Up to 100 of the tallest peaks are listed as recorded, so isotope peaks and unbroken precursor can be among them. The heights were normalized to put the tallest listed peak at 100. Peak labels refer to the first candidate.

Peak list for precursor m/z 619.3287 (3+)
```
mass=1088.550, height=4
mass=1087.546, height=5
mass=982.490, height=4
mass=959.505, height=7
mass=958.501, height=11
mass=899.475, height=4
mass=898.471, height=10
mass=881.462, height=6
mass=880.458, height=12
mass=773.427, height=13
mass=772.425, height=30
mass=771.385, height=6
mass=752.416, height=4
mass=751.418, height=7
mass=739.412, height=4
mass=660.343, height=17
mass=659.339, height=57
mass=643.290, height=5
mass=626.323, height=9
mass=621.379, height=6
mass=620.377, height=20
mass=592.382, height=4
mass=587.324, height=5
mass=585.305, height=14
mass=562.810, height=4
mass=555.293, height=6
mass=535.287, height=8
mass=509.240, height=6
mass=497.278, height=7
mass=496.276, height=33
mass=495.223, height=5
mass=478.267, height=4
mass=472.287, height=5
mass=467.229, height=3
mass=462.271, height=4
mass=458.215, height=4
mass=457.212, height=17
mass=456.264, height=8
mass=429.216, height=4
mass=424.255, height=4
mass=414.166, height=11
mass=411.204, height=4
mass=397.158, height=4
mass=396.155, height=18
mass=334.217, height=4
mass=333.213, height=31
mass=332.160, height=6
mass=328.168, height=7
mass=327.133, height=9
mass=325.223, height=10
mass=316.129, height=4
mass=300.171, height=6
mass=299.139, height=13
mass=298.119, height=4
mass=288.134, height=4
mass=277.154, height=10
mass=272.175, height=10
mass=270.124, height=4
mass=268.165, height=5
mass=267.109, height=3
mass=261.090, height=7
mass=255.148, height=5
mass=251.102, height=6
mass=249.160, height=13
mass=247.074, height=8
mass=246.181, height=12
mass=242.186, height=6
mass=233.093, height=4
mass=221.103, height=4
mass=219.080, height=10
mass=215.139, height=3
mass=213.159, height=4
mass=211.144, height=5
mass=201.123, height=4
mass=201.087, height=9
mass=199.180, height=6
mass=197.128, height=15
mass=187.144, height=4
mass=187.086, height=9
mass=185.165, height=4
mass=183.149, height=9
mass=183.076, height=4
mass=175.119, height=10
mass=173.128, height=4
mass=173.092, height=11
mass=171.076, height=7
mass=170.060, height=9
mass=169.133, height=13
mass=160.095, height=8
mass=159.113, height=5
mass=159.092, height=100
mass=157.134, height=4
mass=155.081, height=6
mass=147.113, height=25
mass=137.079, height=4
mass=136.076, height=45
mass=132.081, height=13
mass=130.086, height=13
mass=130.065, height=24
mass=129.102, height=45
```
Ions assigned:
y1 +K: 147.113
y2 +V: 246.181
y3 +S: 333.213
y4 +Y: 496.276
y5 +Y: 659.339
y6 +L: 772.425
y7 +W: 958.501
y8 +E: 1087.546
b2 +EA: 201.087
b8: 898.471
y1-H2O: 129.102
y1-NH3: 130.086
y4-H2O: 478.267
b2-H2O: 183.076
b4-H2O: 424.255
b7-H2O: 751.418
b8-H2O: 880.458
a2: 173.092
PV-CO internal: 169.133
PV internal: 197.128
ME-CO internal: 233.093
IK internal: 242.186
LY-CO internal: 249.160
YS internal: 251.102
ME internal: 261.090
WL-CO internal: 272.175
LY internal: 277.154
EW-CO internal: 288.134
EW-H2O internal: 298.119
YY-CO internal: 299.139
WL internal: 300.171
EW internal: 316.129
KPV internal: 325.223
YY internal: 327.133
PVM internal: 328.168
YYS-H2O internal: 396.155
EWL-H2O internal: 411.204
YYS internal: 414.166
EWL internal: 429.216
KPVM internal: 456.264
PVME internal: 457.212
PVMEW internal: 643.290
imm(Y): 136.076
imm(W): 159.092
imm(Y) isotope: 137.079
imm(W) isotope: 160.095
y3 isotope: 334.217
YYS-H2O internal isotope: 397.158
PVME internal isotope: 458.215
y4 isotope: 497.278
y5 isotope: 660.343
b7-H2O isotope: 752.416
y6 isotope: 773.427
b8-H2O isotope: 881.462
b8 isotope: 899.475
y7 isotope: 959.505
y8 isotope: 1088.550
Proposed peptide: EAIKPVMEWLYYSVK
How sure: confident
Calculated mass: 1854.9590 Da
Error: +2.8 ppm
Matched intensity: 73%
Bond coverage: 9 of 14
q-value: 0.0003

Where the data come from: Proteolysis: trypsin. Instrument: Q Exactive, HCD.